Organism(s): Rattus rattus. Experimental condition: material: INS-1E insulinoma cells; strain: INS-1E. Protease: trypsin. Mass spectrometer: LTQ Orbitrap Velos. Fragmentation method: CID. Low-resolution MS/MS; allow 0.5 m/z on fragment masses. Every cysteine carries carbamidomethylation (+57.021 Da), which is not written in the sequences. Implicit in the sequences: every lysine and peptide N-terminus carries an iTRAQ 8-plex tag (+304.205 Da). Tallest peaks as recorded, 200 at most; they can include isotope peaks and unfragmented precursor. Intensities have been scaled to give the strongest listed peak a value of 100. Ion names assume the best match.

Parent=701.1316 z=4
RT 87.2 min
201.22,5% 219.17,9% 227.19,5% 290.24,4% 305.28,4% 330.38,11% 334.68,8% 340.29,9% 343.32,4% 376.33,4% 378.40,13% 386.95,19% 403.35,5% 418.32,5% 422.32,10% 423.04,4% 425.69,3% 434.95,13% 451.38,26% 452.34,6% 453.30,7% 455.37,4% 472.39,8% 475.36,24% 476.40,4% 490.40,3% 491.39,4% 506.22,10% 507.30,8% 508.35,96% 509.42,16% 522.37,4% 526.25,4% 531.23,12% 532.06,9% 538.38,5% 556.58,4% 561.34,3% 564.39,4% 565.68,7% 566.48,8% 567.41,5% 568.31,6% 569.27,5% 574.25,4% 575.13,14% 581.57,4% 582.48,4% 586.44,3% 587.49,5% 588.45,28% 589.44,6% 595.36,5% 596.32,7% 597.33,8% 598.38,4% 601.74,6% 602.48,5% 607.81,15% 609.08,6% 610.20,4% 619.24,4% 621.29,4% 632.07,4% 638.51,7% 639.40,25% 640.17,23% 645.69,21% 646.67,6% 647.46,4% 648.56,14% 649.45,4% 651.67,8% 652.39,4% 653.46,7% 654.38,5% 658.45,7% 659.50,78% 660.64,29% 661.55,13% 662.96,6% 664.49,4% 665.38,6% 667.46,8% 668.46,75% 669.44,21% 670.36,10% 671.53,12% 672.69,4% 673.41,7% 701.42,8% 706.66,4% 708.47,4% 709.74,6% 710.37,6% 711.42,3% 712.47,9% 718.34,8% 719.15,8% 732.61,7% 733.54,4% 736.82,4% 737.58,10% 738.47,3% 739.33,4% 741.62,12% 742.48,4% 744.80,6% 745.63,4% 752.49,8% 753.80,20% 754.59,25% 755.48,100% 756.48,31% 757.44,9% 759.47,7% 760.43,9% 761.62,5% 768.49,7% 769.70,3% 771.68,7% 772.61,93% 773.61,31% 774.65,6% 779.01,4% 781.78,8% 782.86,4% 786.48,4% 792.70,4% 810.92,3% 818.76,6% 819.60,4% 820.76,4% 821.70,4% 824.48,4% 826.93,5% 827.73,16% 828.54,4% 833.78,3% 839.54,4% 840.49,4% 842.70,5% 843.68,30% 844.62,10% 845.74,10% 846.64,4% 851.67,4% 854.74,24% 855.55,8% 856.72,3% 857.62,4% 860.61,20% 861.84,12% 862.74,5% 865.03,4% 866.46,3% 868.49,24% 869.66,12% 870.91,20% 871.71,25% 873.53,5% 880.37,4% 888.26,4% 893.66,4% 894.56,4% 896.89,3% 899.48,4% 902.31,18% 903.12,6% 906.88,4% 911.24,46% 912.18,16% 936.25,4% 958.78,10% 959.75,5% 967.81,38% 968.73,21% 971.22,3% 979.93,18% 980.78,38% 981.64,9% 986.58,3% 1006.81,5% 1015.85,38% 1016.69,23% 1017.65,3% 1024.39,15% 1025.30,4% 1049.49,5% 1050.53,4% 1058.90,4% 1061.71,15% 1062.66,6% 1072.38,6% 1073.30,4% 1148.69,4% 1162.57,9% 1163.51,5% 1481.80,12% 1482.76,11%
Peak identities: 755.48 = y4; 508.35 = y2; 772.61 = b5; 659.50 = b4; 668.46 = y3; 911.24 = b14(2+); 967.81 = b15(2+); 1015.85 = y15(2+); 773.61 = b5 isotope; 756.48 = y4 isotope; 843.68 = b6; 660.64 = b4 isotope; 588.45 = b3; 451.38 = y1; 475.36 = b2; 868.49 = y5; 854.74 = b13(2+); 669.44 = y3 isotope; 870.91 = y13(2+); 979.93 = y14(2+); 509.42 = y2 isotope; 827.73 = y12(2+); 1024.39 = b16(2+); 1061.71 = b7; 434.95 = y5(2+); 378.40 = y4(2+); 1481.80 = b11; 741.62 = b11(2+); 869.66 = y5 isotope; 1482.76 = b11 isotope; 844.62 = b6 isotope; 958.78 = b15-H2O(2+); 981.64 = y6; 452.34 = y1 isotope; 589.44 = b3 isotope; 1062.66 = b7 isotope; 1148.69 = b8; 476.40 = b2 isotope
ID: GILAIAW[Dioxidation]SM[Oxidation]ADPELLLSCGK
Estimated probability: 0.90
Formula: C110[13C]14H205N29[15N]2O37S2; Error: +0.3 ppm; Stretches of unproven order: G1-I2, M9-D11, P12-E13